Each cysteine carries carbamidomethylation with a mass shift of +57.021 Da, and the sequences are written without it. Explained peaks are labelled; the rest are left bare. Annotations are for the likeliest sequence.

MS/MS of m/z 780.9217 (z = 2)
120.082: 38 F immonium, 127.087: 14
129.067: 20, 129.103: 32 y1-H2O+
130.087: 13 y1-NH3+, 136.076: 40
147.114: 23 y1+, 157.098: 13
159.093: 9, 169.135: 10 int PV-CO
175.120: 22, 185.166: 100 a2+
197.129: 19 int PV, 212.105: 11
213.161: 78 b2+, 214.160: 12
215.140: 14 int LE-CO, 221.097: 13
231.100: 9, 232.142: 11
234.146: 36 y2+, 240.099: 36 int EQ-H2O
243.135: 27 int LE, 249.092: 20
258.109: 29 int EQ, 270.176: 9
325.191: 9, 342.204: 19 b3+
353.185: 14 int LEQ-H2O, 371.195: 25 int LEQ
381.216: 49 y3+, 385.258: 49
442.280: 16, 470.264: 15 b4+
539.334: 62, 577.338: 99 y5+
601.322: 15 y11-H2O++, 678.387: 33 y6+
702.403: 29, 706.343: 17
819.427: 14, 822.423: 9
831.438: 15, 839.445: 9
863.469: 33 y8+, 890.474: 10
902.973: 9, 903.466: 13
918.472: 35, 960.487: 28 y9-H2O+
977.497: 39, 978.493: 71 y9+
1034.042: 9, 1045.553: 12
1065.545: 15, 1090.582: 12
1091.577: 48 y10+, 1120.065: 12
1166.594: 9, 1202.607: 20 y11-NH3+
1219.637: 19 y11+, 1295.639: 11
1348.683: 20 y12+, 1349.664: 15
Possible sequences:
1. VLEQLS(fo)GQTPVFSK (confidence 90%)
Modifications: formylation on S6
Mass error: +6.0 ppm
Share of listed intensity explained: 60%
Bonds covered: 10 of 13
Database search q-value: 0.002

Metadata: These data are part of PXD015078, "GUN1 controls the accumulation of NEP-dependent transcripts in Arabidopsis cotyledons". The sample material stems from Arabidopsis thaliana. Sample details: strain: Col-0; genotype: wild type; material: seedlings (cotyledons); treatment: lincomycin; time: 6 days after sowing; extract: soluble protein fraction. Digested with trypsin. Spectrometer: Q Exactive.